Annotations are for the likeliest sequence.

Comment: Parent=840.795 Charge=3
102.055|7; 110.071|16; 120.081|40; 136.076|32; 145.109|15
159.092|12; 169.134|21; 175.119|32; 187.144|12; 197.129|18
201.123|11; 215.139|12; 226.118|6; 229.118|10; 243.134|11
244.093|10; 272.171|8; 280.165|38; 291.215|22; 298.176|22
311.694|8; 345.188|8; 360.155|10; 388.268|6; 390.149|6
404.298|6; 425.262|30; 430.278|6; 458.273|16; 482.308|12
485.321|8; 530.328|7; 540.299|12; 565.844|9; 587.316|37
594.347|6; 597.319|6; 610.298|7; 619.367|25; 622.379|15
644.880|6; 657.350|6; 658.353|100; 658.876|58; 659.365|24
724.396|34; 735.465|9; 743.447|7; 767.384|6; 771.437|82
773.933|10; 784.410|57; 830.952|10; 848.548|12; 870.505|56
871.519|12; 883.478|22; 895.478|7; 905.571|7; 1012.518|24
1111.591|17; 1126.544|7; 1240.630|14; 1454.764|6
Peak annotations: imm. E (102.055) | imm. H (110.071) | imm. F (120.081) | tag ion (145.109) | int. VP-CO (169.134) | y1 (175.119) | int. TI-CO (187.144) | int. VP (197.129) | int. VT (201.123) | int. TI (215.139) | int. EV (229.118) | int. LE (243.134) | int. PVT-H2O (280.165) | int. PVT (298.176) | b2 (345.188) | int. PFD (360.155) | y3 (425.262) | a3 (430.278) | b3 (458.273) | int. PVTIE (540.299) | b4 (587.316) | int. PFDLH (610.298) | b5 (658.353) | a6 (743.447) | y6-NH3 (767.384) | b6 (771.437) | y6 (784.410) | b7 (870.505) | y7 (883.478) | y8 (1012.518) | y9 (1111.591) | y10 (1240.630) | y12 (1454.764)
Assignment: [iTRAQ4plex]-EALEALVPVTIEVEVPFDLHR - 0.99
PTMs: an iTRAQ 4-plex tag on the N-terminus
Chemical formula: C113[13C]3H186N27[15N]O34
Share of listed intensity explained: 66%

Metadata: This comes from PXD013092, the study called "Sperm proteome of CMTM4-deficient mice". This sample is of Mus musculus origin. Protease used: trypsin. Spectrometer: Q Exactive.